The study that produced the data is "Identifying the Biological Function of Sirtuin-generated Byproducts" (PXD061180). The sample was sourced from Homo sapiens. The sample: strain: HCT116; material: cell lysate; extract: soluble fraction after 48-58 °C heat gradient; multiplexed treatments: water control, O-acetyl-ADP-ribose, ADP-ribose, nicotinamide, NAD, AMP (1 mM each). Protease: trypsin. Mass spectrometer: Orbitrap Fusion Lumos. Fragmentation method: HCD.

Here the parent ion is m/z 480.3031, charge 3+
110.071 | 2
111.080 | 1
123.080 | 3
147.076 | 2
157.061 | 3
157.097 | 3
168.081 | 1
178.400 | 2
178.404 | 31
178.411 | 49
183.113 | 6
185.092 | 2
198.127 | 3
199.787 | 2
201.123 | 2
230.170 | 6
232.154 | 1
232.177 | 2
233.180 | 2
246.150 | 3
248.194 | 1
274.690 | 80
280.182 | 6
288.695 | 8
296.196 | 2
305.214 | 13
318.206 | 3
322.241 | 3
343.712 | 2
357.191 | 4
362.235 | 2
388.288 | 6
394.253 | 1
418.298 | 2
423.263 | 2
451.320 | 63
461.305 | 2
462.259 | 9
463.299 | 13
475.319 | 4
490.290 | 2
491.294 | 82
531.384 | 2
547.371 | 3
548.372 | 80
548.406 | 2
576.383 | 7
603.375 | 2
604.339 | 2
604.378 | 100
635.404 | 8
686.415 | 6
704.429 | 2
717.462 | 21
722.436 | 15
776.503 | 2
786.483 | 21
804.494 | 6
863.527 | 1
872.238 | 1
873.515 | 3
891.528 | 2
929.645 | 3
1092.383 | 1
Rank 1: (tmtpro)-WLLSSPK(tmtpro)
Reliability: 99%
Calculated mass: 1437.8841 Da; Precursor error: +2.4 ppm; Cleavages seen: 6 of 6; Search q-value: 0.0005; Neutral mass: 1437.887 Da; Residues whose order the peaks leave open: none
Marked peaks: 604.378 [b2], 491.294 [b1], 274.690 [y2++], 548.372 [y2], 451.320 [y1], 717.462 [b3], 786.483 [b4-H2O], 722.436 [y4], 463.299 [a1], 305.214 [cleaved tag], 635.404 [y3], 576.383 [a2], 804.494 [b4], 183.113 [int(LS-H2O)], 157.097 [int(SP-CO)], 318.206 [y3++], 873.515 [b5-H2O], 891.528 [b5], 776.503 [a4], 185.092 [int(SP)], 704.429 [y4-H2O], 201.123 [int(LS)], 863.527 [a5]